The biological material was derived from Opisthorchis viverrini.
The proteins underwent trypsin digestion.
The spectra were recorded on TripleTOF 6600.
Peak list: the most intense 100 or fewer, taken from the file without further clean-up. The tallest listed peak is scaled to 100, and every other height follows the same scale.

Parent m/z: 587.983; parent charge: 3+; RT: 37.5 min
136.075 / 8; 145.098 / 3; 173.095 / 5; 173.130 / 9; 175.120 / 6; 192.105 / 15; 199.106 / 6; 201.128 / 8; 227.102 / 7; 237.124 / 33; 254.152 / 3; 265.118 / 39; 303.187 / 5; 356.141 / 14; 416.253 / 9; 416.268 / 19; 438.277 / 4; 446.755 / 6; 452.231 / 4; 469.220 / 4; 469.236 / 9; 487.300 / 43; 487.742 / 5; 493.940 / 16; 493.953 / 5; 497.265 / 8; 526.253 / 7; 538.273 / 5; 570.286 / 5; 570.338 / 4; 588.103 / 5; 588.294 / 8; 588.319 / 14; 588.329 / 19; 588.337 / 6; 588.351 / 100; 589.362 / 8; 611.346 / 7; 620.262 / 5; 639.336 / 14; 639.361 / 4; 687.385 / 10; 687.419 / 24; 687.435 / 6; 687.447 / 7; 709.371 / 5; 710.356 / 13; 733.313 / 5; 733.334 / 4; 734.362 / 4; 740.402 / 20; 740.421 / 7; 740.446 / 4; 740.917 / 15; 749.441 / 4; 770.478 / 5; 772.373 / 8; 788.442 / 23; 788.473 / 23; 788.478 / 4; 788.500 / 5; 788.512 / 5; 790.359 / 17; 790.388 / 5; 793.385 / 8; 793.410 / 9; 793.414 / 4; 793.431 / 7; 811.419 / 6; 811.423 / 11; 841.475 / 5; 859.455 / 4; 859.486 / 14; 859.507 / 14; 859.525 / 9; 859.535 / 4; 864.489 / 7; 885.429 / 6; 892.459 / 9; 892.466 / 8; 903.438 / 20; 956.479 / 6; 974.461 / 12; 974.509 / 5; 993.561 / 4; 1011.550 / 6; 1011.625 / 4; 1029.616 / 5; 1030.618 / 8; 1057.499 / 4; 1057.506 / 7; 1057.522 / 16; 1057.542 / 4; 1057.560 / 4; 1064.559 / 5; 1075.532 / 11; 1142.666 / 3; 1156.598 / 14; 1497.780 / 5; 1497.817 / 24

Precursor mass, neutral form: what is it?
1760.927 Da; that is (m/z − 1.00728) times 3.

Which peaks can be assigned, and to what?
[(175.120, "y1 +R"), (416.268, "y3 +LQ"), (487.300, "y4 +A"), (687.419, "y6 +VT"), (788.473, "y7 +T"), (859.507, "y8 +A"), (1029.616, "y10 +GL"), (1142.666, "y11 +I"), (1497.817, "y14 +PEE"), (265.118, "b2 +YT"), (620.262, "b5 +PEE"), (733.334, "b6 +I"), (790.359, "b7 +G"), (903.438, "b8 +L"), (1075.532, "b10 +AT"), (570.338, "y5-H2O"), (841.475, "y8-H2O"), (740.421, "y14-H2O²⁺"), (740.917, "y14-NH3²⁺"), (885.429, "b8-H2O"), (956.479, "b9-H2O"), (1057.522, "b10-H2O"), (1156.598, "b11-H2O"), (237.124, "a2"), (145.098, "AT-CO internal"), (173.095, "AT internal"), (227.102, "PE internal"), (526.253, "PEEIG internal"), (639.336, "PEEIGL internal"), (136.075, "immonium Y")]

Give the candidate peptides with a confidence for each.
YTPEEIGLATVTALQR
Match confidence: 99%

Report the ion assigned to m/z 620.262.
The peak at m/z 620.262 is assigned to b5, which represents the first 5 residues (YTPEE), charge 1+.

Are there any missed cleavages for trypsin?
The peptide contains none.